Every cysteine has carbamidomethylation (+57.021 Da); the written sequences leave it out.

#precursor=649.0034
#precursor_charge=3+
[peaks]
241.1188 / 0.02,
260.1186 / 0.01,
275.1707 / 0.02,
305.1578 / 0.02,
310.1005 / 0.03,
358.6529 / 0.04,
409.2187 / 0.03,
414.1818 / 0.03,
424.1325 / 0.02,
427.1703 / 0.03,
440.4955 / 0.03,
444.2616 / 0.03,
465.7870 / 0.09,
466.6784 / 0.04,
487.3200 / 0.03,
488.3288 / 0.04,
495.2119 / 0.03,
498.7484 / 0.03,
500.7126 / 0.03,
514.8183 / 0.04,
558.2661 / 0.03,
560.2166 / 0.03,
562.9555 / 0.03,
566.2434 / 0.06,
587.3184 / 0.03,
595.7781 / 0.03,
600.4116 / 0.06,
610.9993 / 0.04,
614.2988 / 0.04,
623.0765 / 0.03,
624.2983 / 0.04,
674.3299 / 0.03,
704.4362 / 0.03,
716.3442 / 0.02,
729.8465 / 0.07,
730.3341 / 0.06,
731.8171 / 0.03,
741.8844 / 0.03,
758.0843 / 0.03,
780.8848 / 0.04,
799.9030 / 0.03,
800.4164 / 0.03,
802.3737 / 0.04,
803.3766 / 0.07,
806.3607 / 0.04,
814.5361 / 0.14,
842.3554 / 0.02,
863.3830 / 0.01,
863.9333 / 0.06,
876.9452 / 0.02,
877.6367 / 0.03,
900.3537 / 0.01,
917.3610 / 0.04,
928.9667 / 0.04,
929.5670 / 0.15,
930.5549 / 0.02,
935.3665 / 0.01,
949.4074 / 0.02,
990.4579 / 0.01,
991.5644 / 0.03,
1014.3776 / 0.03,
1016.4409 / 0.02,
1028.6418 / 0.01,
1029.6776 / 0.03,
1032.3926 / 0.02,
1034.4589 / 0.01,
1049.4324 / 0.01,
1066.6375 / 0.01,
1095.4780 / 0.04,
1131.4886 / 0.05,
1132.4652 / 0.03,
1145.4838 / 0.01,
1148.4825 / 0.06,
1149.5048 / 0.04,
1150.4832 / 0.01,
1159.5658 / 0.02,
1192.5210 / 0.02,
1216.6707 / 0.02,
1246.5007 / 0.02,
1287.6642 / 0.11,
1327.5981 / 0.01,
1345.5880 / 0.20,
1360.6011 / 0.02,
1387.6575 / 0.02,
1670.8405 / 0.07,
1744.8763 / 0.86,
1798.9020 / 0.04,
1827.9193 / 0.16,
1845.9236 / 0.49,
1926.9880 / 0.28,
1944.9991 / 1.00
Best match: VTFDDHDSVDK[hydroxyisobutyryl]IVIQK
Match confidence: fairly confident, 90%
Modified residues: hydroxyisobutyrylation on K11
Chemical formula: C86H137N21O30
Error: +2.2 ppm
Bonds covered: 10 of 15
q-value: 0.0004
Neutral mass: 1943.988 Da
Termini: one end was not made by the enzyme
Order not shown by the fragments: F3-D4, D5-S8, V13-I14
Annotation:
y2: 275.17
y4: 487.32
y8 2+: 514.82
b10 2+: 566.24
y5: 600.41
b12 2+: 729.85
y12 2+: 741.88
y6: 814.54
y14-H2O 2+: 863.93
b8: 917.36
y7: 929.57
b9: 1016.44
y8: 1028.64
b11-H2O: 1327.60
b11: 1345.59
b14: 1670.84
y14: 1744.88
b15: 1798.90
y15-H2O: 1827.92
y15: 1845.92
p: 1945.00

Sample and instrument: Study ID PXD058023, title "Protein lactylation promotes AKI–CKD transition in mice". The sample analysed here came from Mus musculus. The proteins were cleaved with trypsin. Instrument = timsTOF Pro. These are deconvoluted peaks, so an ion of higher charge, the precursor included, can appear at its 1+ m/z.